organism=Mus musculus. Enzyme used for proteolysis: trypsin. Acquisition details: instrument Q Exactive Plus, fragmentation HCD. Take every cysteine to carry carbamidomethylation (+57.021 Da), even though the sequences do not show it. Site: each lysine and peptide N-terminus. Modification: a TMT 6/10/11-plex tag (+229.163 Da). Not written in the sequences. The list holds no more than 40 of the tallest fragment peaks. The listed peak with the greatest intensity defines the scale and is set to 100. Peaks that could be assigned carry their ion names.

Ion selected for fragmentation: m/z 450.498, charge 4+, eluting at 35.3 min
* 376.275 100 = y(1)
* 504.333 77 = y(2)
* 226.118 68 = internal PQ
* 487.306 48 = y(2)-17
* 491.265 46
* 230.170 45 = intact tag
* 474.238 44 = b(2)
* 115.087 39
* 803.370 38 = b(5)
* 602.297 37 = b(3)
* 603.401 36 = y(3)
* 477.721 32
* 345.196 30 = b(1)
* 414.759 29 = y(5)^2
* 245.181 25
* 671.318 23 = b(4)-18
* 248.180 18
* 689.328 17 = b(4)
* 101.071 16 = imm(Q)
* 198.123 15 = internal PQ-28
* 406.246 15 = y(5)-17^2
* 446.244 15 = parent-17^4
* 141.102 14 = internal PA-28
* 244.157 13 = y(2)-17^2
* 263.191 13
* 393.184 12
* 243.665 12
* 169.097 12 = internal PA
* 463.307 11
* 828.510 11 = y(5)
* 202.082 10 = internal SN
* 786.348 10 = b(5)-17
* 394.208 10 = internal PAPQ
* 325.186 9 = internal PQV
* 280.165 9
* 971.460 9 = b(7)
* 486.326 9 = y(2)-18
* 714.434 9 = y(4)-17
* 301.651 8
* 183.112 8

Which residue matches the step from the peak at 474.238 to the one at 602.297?
The residue mass of glutamine (Q) is 128.059, which matches the gap of 128.059.

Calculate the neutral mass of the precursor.
Taking the proton mass 1.00728 off the m/z and then multiplying by 4 gives 1797.963 Da.

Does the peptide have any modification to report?
Modifications to report: none.

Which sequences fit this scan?
DEQSNPAPQVQK
Assignment confidence: 0.99

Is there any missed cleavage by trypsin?
No, none.